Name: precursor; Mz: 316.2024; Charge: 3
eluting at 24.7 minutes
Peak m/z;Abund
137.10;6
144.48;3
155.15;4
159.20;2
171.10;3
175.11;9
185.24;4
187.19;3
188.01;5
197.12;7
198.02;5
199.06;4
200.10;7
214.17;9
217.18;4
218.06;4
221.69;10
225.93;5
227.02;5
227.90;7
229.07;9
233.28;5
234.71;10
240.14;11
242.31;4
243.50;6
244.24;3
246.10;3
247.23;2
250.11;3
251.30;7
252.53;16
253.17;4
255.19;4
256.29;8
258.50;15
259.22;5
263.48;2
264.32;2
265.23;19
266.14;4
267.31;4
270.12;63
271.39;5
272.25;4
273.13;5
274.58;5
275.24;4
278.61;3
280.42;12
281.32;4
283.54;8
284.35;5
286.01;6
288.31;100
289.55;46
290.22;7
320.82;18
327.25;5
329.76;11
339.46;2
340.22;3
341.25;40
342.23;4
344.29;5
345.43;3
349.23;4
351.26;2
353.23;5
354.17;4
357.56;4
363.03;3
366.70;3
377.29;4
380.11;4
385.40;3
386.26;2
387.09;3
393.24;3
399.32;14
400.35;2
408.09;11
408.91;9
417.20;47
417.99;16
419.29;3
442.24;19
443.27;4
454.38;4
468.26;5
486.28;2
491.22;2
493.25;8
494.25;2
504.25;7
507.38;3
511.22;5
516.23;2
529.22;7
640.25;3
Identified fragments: 155.15 y1 +K(+8), 341.25 y3 +GE, 256.29 y5 2+ +GL, 417.20 y8 2+ +K(+8)VS, 175.11 b3 2+ +IK(+8)V
Likeliest peptide: IK(+8)VSGLGEK(+8) - 99%
PTMs: a heavy SILAC label on K2 and a heavy SILAC label on K9 | Theoretical neutral mass: 945.5830 Da | Precursor error: +2.5 ppm | Residues whose order the peaks leave open: K2-V3, G5-L6, G7-E8

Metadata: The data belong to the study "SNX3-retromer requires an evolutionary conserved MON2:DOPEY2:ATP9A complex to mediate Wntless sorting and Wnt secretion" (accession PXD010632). The material is from Homo sapiens. Conditions of this sample: strain: RPE-1; material: cell lysate; extract: GFP nanotrap immunoprecipitation; silac channels: GFP (light), GFP-SNX3 (medium), GFP-SNX12 (heavy). Proteolytic enzyme: trypsin. How were the spectra acquired? On LTQ Orbitrap Velos, using CID. Fragment m/z values are accurate only to about 0.5.